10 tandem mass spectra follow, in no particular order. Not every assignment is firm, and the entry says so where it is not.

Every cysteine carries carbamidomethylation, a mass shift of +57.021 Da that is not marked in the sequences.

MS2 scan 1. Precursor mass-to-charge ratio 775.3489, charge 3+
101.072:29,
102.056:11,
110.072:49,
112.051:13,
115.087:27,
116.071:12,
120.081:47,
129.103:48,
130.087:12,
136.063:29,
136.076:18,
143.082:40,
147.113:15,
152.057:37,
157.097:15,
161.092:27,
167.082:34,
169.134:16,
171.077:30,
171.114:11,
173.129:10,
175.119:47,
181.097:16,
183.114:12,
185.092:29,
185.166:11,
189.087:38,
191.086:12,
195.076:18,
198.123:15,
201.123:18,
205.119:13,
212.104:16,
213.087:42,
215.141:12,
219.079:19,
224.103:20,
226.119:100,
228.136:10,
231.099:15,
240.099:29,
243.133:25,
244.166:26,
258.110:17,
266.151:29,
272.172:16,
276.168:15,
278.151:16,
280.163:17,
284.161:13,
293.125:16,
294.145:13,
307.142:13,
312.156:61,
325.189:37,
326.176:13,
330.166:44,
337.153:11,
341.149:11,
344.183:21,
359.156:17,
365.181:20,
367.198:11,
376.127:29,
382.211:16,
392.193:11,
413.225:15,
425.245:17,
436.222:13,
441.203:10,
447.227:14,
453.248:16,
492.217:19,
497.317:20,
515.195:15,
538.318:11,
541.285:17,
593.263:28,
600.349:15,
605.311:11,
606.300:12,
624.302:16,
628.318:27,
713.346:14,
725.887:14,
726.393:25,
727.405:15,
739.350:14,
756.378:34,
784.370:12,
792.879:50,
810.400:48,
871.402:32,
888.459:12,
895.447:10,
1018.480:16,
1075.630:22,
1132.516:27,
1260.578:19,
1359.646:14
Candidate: TSST(+79.97)PSVPQVQNFDQSGAHTR
Confidence: weak, 45%
Competing matches: TSS(+79.97)TPSVPQVQNFDQSGAHTR (very weak, 25%); TSSTPS(+79.97)VPQVQNFDQSGAHTR (very weak, 20%); TS(+79.97)STPSVPQVQNFDQSGAHTR (very weak, 5%)
Annotated peaks (top candidate): imm Q (101.072), imm H (110.072), imm F (120.081), a2 (161.092), b2-H2O (171.077), y1 (175.119), b2 (189.087), b3-H2O (258.110), internal PSV-H2O (266.151), y2 (276.168), internal PSV (284.161), internal VPQ (325.189), b4-H3PO4 (359.156), y3 (413.225), internal PQVQ (453.248), y5 (541.285), y6 (628.318), y7 (756.378), y14-NH3²⁺ (784.370), y14²⁺ (792.879), y8 (871.402), y9 (1018.480), y10 (1132.516), y11 (1260.578), y12 (1359.646)

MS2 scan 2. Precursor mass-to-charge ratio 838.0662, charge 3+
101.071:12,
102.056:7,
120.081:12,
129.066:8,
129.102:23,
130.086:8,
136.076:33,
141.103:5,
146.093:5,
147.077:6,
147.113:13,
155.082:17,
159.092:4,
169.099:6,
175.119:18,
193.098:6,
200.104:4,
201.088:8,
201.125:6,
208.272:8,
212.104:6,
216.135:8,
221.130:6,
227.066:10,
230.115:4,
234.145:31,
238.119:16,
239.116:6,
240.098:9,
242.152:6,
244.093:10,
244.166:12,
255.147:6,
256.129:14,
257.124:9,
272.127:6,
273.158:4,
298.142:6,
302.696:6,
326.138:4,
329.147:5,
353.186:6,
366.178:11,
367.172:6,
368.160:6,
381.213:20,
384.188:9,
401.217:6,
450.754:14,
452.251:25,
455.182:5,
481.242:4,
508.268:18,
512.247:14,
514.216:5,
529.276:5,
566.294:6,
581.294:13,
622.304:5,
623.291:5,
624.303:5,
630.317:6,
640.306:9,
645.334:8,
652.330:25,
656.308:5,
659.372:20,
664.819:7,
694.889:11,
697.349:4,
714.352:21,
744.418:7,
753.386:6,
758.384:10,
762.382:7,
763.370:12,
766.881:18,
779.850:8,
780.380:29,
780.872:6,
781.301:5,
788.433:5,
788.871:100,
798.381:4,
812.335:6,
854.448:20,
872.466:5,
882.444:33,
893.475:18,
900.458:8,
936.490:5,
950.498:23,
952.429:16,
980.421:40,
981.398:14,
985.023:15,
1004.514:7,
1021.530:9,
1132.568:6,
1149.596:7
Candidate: SSSLNRS(+79.97)PAPGTQQQIQAEAFSK
Confidence: strong, 85%
Competing matches: SS(+79.97)SLNRSPAPGTQQQIQAEAFSK (very weak, 5%); SSS(+79.97)LNRSPAPGTQQQIQAEAFSK (very weak, 5%)
Annotated peaks (top candidate): imm Q (101.071), imm E (102.056), imm F (120.081), y1-H2O (129.102), y1-NH3 (130.086), a2 (147.077), y1 (147.113), y2-H2O (216.135), y2 (234.145), internal PGT-H2O (238.119), b3-H2O (244.093), internal PGT (256.129), internal AEA (272.127), internal QAE (329.147), y3 (381.213), internal PGTQ (384.188), y4 (452.251), internal PGTQQ (512.247), y10-H2O²⁺ (566.294), y5 (581.294), y11-H2O²⁺ (630.317), internal PGTQQQ (640.306), b6 (645.334), y6 (652.330), b14-H3PO4²⁺ (697.349), b7-H3PO4 (714.352), y14-NH3²⁺ (758.384), y7-H2O (762.382), y7-NH3 (763.370), y14²⁺ (766.881), y7 (780.380), b7 (812.335), b9-H3PO4 (882.444), y8 (893.475), a9 (952.429), b9 (980.421), y9-NH3 (1004.514), y9 (1021.530), y10-NH3 (1132.568), y10 (1149.596)

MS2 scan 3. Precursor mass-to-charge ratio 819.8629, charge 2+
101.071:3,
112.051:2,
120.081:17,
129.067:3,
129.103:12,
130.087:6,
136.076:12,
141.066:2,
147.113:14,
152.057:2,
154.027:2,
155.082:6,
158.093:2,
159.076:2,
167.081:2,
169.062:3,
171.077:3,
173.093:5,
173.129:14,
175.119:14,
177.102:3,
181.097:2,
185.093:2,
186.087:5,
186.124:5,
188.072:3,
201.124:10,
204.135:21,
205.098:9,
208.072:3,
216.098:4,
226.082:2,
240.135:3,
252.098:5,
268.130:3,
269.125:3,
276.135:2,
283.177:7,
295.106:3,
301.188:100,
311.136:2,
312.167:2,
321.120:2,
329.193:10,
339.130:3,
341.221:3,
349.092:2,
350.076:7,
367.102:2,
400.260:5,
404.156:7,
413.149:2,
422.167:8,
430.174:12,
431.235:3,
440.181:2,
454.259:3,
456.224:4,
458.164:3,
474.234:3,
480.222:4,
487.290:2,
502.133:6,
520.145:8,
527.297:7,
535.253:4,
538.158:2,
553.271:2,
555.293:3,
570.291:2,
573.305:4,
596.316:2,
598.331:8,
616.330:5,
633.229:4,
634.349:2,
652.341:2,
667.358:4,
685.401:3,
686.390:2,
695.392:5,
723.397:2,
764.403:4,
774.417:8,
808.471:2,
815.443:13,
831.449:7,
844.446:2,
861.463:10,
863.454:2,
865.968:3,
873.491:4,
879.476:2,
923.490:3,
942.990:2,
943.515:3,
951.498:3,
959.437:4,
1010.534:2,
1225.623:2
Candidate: QGT(+79.97)STLVGT(+79.97)FSVPGK
Confidence: moderate, 80%
Competing matches: QGT(+79.97)STLVGTFS(+79.97)VPGK (very weak, 10%)
Annotated peaks (top candidate): a1 (101.071), imm F (120.081), y1-H2O (129.103), y1-NH3 (130.087), y1 (147.113), a2 (158.093), b2-NH3 (169.062), b2 (186.087), y2-H2O (186.124), y2 (204.135), b3-H3PO4 (269.125), y3-H2O (283.177), y3 (301.188), b3-H2O (349.092), b3-NH3 (350.076), b3 (367.102), y4 (400.260), internal FSVP (431.235), y5 (487.290), b5-NH3 (538.158), b6-H3PO4 (570.291), y8-H3PO4 (774.417), y9-H3PO4 (873.491)

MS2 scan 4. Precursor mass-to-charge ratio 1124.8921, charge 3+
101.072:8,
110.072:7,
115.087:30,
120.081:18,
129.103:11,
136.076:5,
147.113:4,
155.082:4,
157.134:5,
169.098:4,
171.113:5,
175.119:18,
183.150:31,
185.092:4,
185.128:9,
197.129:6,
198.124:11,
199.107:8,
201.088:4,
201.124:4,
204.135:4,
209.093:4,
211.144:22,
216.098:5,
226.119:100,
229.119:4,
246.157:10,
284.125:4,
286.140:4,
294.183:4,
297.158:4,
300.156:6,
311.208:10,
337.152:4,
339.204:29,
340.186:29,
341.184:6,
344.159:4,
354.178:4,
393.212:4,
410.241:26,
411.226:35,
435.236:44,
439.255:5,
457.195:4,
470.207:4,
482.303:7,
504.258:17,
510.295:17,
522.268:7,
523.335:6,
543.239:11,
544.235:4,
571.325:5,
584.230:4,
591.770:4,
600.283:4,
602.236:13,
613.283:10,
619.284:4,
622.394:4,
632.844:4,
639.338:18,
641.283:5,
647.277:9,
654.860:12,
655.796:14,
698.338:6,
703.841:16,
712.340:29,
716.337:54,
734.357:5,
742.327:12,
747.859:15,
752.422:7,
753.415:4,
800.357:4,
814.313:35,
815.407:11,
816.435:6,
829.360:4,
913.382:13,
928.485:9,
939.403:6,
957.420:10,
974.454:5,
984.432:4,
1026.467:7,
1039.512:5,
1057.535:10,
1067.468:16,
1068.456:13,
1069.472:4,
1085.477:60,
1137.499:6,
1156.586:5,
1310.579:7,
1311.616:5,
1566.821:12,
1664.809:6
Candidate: TPSPTEESQQPQIAIVPIEAVEIVPDS(+79.97)PYR as its M+2 isotope
Confidence: very strong, 99%
Annotated peaks: imm Q (101.072), imm Y (136.076), a2 (171.113), y1 (175.119), b2 (199.107), b3 (286.140), internal EAV (300.156), internal PQI (339.204), internal PIE (340.186), internal PIE+i (341.184), internal SQQ (344.159), internal QQP (354.178), internal PQIA (410.241), internal PIEA (411.226), y3 (435.236), internal VPIE (439.255), y7²⁺ (457.195), y4-H3PO4 (504.258), internal PIEAV (510.295), y4-H2O (584.230), y4 (602.236), b6 (613.283), y5-H3PO4 (619.284), internal PQIAIV (622.394), internal PIEAVE (639.338), internal PSPTEE (641.283), y6-H3PO4 (716.337), b7 (742.327), y6 (814.313), y7-H3PO4 (815.407), b8 (829.360), y7 (913.382), y8-H3PO4 (928.485), b9-H2O (939.403), b9 (957.420), y8 (1026.467), y9-H3PO4 (1057.535), b10-H2O (1067.468), b10-NH3 (1068.456), b10-NH3+i (1069.472), b10 (1085.477), y9-H2O (1137.499), b12 (1310.579), y14-H3PO4 (1566.821), y14 (1664.809)

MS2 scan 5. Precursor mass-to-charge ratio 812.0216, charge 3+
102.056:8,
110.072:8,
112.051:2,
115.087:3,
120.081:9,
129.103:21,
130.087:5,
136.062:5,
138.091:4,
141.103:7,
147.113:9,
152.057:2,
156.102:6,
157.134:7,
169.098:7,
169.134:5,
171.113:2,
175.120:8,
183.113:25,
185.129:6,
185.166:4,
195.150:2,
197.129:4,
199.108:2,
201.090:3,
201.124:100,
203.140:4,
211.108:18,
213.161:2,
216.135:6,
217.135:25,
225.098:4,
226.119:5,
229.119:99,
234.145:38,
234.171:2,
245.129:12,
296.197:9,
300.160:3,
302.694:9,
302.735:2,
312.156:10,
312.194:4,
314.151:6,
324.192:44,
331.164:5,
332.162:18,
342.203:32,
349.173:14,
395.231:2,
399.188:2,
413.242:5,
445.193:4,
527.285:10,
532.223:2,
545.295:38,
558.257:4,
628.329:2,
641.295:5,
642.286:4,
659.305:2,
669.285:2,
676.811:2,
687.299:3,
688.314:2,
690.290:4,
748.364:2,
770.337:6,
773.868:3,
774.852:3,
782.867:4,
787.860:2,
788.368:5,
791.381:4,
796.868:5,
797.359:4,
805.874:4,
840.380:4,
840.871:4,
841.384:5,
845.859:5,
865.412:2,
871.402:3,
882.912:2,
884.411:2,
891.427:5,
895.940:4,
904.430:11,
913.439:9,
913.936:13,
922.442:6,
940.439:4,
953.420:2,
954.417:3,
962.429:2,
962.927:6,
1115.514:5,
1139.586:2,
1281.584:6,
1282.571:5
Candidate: EVLAPFSMS(+79.97)HTNGRTT(+79.97)PVDSK
Confidence: weak, 55%
Competing matches: EVLAPFS(+79.97)MSHTNGRTT(+79.97)PVDSK (very weak, 10%); EVLAPFSMS(+79.97)HT(+79.97)NGRTTPVDSK (very weak, 10%); EVLAPFSMSHT(+79.97)NGRTT(+79.97)PVDSK (very weak, 5%); something else (very weak, 20%)
Annotated peaks (top candidate): a1 (102.056), imm H (110.072), imm F (120.081), y1-H2O (129.103), y1-NH3 (130.087), internal AP-CO (141.103), y1 (147.113), internal LA-CO (157.134), internal AP (169.098), internal PV-CO (169.134), internal LA (185.129), internal VL-CO (185.166), internal PV (197.129), a2 (201.124), b2-H2O (211.108), internal VL (213.161), y2-H2O (216.135), internal PF-CO (217.135), b2 (229.119), y2 (234.145), internal PF (245.129), internal PVD (312.156), internal PFS-H2O (314.151), b3-H2O (324.192), y3-H2O (331.164), internal PFS (332.162), b3 (342.203), y3 (349.173), b4-H2O (395.231), internal PVDS (399.188), b4 (413.242), y5-H2O (527.285), y5 (545.295), y6-H3PO4 (628.329), y17-H3PO4²⁺ (962.429)

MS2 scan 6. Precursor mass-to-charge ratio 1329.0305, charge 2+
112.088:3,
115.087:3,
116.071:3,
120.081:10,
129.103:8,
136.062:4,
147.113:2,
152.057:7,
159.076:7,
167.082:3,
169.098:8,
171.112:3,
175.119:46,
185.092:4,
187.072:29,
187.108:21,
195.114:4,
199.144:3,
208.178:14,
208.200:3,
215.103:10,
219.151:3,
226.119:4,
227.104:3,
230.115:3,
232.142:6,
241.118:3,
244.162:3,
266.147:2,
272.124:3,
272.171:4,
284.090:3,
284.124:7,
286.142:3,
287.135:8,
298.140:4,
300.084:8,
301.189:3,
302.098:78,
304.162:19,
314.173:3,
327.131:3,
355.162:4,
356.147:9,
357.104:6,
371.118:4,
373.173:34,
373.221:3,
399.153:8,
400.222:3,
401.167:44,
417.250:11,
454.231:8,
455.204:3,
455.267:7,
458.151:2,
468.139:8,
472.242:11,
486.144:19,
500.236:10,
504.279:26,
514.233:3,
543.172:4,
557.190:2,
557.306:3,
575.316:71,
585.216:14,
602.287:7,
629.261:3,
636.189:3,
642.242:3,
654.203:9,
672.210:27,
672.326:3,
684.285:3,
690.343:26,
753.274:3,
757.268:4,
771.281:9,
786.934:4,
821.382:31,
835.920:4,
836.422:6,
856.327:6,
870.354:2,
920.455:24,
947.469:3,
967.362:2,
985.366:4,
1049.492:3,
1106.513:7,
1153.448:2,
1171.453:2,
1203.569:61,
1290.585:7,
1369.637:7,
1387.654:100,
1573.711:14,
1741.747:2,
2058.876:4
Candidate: GEDVVDS(+79.97)DGEGEPSPGEVMDASLER as its M+1 isotope
Confidence: very strong, 99%
Annotated peaks: imm R-NH3 (112.088), a2 (159.076), internal PS-H2O (167.082), y1 (175.119), internal PS (185.092), b2 (187.072), internal DV-CO (187.108), internal VV (199.144), internal DV (215.103), internal EP (227.104), b3-H2O (284.090), internal GEP (284.124), internal GEV (286.142), y2-NH3 (287.135), b3 (302.098), y2 (304.162), internal DVV (314.173), a4 (373.173), y3-NH3 (400.222), b4 (401.167), y3 (417.250), a5 (472.242), b5 (500.236), y4 (504.279), internal PGEVM (514.233), y5-H2O (557.306), y5 (575.316), internal PGEVMD (629.261), y6-H2O (672.326), b7-H3PO4 (684.285), y6 (690.343), y7 (821.382), b9-H3PO4 (856.327), y8 (920.455), y9 (1049.492), y10 (1106.513), y11 (1203.569), y13-H2O (1369.637), y13 (1387.654), y15 (1573.711), y20-H3PO4 (2058.876)

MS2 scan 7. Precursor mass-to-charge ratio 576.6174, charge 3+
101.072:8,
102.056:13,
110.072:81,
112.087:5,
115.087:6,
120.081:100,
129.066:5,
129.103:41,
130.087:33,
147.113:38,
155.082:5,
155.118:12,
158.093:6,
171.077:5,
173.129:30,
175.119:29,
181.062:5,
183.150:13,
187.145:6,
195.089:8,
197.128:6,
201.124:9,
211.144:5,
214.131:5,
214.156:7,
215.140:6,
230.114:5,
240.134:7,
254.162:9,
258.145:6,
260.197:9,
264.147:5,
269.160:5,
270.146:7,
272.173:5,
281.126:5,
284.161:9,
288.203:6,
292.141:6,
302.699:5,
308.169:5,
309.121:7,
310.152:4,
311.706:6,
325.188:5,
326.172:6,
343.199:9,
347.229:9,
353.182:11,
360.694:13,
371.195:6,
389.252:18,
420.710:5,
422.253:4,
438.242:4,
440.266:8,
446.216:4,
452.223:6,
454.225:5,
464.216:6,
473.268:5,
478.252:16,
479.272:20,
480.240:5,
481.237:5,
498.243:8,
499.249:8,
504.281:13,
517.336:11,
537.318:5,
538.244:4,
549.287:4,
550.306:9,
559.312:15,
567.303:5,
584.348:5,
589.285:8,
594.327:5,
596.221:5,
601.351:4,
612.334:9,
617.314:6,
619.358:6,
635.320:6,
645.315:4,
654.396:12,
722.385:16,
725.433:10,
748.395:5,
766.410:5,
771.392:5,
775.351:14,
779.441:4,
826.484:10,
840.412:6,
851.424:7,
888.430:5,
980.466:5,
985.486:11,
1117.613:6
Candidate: LTRS(+79.97)PLEEFADTLR
Confidence: strong, 90%
Competing matches: LT(+79.97)RSPLEEFADTLR (very weak, 10%)
Annotated peaks (top candidate): imm E (102.056), imm R-NH3 (112.087), imm F (120.081), y1-NH3 (158.093), y1 (175.119), a2 (187.145), b2-H2O (197.128), b2 (215.140), b5-H3PO4²⁺ (269.160), y2 (288.203), y6-NH3²⁺ (353.182), y3 (389.252), b4-H3PO4 (440.266), y4 (504.281), b5-H3PO4 (537.318), b4 (538.244), y6 (722.385), b7-H3PO4 (779.441), y7 (851.424), y8 (980.466)

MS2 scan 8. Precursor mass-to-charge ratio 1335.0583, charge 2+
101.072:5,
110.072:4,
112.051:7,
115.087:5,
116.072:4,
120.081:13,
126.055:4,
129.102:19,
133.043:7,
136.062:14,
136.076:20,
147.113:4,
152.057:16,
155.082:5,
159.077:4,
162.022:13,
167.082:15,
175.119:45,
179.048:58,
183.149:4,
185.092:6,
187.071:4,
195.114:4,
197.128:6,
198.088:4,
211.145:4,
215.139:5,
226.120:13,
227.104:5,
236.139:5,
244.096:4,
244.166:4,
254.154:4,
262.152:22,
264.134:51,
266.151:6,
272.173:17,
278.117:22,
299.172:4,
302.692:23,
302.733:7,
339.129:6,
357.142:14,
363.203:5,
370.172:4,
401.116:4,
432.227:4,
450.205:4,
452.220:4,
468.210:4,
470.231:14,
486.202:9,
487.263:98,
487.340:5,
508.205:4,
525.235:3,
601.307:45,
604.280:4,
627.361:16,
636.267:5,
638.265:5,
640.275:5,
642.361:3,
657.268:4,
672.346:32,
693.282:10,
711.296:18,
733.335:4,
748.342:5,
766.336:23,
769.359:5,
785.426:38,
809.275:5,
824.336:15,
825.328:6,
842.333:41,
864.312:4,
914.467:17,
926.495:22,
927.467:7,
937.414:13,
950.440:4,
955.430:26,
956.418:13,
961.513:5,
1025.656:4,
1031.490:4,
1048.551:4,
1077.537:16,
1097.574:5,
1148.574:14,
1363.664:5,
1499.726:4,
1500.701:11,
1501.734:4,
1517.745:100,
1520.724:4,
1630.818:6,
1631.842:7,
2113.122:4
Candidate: no peptide assigned

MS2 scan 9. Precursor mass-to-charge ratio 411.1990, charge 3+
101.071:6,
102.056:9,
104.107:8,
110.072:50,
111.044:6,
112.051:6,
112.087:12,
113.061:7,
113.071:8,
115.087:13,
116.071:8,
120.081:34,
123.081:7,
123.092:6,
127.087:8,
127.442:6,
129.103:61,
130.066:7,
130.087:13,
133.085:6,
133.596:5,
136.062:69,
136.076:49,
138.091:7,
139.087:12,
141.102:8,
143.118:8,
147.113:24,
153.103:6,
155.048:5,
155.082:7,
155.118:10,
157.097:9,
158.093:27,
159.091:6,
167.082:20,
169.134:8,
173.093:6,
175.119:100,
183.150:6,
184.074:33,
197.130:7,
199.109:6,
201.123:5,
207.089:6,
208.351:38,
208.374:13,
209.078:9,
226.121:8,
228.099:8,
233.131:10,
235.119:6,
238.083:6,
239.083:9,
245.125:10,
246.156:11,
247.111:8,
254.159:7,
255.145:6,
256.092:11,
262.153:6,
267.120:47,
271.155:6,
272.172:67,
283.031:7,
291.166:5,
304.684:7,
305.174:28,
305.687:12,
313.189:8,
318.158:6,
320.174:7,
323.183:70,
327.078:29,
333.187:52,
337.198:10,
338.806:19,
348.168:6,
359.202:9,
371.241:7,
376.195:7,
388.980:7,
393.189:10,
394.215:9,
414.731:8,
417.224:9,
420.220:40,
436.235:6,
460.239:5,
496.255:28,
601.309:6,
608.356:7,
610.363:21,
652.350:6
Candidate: TRTPS(+79.97)IYSAR
Confidence: moderate, 65%
Competing matches: TRT(+79.97)PSIYSAR (very weak, 25%); T(+79.97)RTPSIYSAR (very weak, 5%)
Annotated peaks (top candidate): imm R-NH3 (112.087), imm Y (136.076), y1-NH3 (158.093), y1 (175.119), y2 (246.156), y5²⁺ (305.174), y3 (333.187), b3 (359.202), y4 (496.255)

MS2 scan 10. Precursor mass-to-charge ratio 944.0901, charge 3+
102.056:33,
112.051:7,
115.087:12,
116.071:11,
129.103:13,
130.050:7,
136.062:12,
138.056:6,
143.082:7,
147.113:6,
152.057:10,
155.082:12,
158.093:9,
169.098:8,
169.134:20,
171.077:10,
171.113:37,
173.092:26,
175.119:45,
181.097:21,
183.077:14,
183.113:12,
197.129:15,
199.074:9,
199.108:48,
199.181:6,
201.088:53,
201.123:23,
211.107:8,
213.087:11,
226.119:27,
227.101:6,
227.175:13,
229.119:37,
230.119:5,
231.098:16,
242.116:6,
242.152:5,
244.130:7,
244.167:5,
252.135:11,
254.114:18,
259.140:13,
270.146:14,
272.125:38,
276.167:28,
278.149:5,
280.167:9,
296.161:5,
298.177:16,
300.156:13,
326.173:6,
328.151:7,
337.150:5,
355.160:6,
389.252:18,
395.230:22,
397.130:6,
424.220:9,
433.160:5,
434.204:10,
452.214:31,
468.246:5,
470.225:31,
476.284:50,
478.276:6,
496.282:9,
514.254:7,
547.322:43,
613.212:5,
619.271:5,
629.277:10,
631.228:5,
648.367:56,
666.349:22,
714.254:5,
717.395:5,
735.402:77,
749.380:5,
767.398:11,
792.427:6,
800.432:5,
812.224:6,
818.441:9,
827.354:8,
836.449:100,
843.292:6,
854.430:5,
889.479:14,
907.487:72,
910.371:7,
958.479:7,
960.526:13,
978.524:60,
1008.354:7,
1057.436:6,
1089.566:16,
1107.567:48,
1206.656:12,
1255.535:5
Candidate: EAAPTPVTSEDS(+79.97)ETEVEAATSTASLTR
Confidence: weak, 45%
Competing matches: EAAPTPVTSEDSET(+79.97)EVEAATSTASLTR (very weak, 30%); EAAPTPVTS(+79.97)EDSETEVEAATSTASLTR (very weak, 15%)
Annotated peaks (top candidate): a1 (102.056), internal AA-CO (115.087), internal AA (143.082), y1-NH3 (158.093), internal AP (169.098), internal PV-CO (169.134), internal PT-CO (171.113), a2 (173.092), y1 (175.119), internal PT-H2O (181.097), b2-H2O (183.077), internal VT-H2O (183.113), internal PV (197.129), internal PT (199.108), b2 (201.088), internal VT (201.123), internal EV-H2O (211.107), internal ET-H2O (213.087), internal EV (229.119), internal EV+i (230.119), internal ET (231.098), a3 (244.130), internal APT-H2O (252.135), b3-H2O (254.114), y2-NH3 (259.140), internal APT (270.146), b3 (272.125), y2 (276.167), internal PTP-H2O (278.149), internal TPV-H2O (280.167), internal PTP (296.161), internal TPV (298.177), internal VEA (300.156), y3 (389.252), internal PTPV (395.230), internal TSED (433.160), b5-H2O (452.214), b5 (470.225), y4 (476.284), internal PTPVT (496.282), internal PVTSE (514.254), y5 (547.322), internal PVTSED (629.277), y6 (648.367), b7 (666.349), y7-H2O (717.395), y7 (735.402), b8-H2O (749.380), b8 (767.398), y8-H2O (818.441), y8 (836.449), b9 (854.430), y9-H2O (889.479), y9 (907.487), y10 (978.524), y11-H2O (1089.566), y11 (1107.567)

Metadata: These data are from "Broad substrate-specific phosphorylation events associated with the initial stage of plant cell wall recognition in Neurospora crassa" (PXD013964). The sample derives from Neurospora crassa. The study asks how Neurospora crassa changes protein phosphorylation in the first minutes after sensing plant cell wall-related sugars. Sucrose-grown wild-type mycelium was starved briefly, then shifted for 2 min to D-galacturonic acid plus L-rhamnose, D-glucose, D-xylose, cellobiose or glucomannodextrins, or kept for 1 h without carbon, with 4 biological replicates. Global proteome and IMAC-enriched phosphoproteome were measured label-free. MS/MS acquired on Q Exactive.